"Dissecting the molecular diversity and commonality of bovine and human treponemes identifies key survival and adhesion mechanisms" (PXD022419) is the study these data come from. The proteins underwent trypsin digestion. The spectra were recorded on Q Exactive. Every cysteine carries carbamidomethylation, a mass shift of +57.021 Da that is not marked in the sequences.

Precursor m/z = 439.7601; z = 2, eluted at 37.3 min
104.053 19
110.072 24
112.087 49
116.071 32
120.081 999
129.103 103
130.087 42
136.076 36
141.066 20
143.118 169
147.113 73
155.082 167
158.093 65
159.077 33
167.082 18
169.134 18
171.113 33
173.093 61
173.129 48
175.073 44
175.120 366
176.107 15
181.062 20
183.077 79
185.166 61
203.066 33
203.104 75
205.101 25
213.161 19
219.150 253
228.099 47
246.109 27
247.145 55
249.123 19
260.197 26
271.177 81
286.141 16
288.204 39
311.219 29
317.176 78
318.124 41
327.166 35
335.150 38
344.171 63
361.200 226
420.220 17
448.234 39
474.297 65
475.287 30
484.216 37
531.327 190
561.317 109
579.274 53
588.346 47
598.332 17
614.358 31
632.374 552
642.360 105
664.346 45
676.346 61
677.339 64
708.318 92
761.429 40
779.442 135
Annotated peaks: 175.120 is y_1, 288.204 is y_2, 531.327 is y_5, 632.374 is y_6, 779.442 is y_7, 247.145 is b_2, 158.093 is y_1-NH3, 271.177 is y_2-NH3, 614.358 is y_6-H2O, 761.429 is y_7-H2O, 219.150 is a_2, 141.066 is int TG-H2O, 159.077 is int TG, 185.166 is int VL-CO, 213.161 is int VL, 228.099 is int TGS-H2O, 246.109 is int TGS, 249.123 is int FT, 112.087 is Imm-R-NH3, 120.081 is Imm-F
Match: VFTGSVLR (confidence 0.99)
Modifications: none
Molecular formula: C40H67N11O11
Calculated mass: 877.5022 Da
Error: +4.0 ppm
Bond coverage: 5 of 7
Observed mass: 877.506 Da
Residues the ladder does not order: G4-V6